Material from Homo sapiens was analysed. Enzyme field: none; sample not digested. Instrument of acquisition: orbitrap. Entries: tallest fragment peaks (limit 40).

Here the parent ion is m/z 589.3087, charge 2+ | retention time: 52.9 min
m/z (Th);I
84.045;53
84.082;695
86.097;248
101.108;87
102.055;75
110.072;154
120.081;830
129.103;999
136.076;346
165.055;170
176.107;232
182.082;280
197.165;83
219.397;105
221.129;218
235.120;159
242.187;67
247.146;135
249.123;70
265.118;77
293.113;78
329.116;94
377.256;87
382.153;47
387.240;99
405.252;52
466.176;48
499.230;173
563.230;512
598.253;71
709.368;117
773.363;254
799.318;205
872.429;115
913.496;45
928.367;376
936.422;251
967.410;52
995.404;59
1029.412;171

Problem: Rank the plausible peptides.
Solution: KIYPLPHM[+15.9949]Y (confident, 99%)

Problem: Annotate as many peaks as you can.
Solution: 84.082 immonium K-NH3 | 86.097 immonium L/I | 101.108 a1 | 110.072 immonium H | 136.076 immonium Y | 182.082 y1 | 242.187 b2 | 265.118 y2-CH4SO | 329.116 y2 | 377.256 a3 | 382.153 internal PHM[+15.9949] | 387.240 b3-H2O | 405.252 b3 | 466.176 y3 | 499.230 y4-CH4SO | 563.230 y4 | 709.368 y6-CH4SO | 773.363 y6 | 872.429 y7-CH4SO | 936.422 y7

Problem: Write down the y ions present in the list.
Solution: y1, y2, y3, y4, y6 and y7.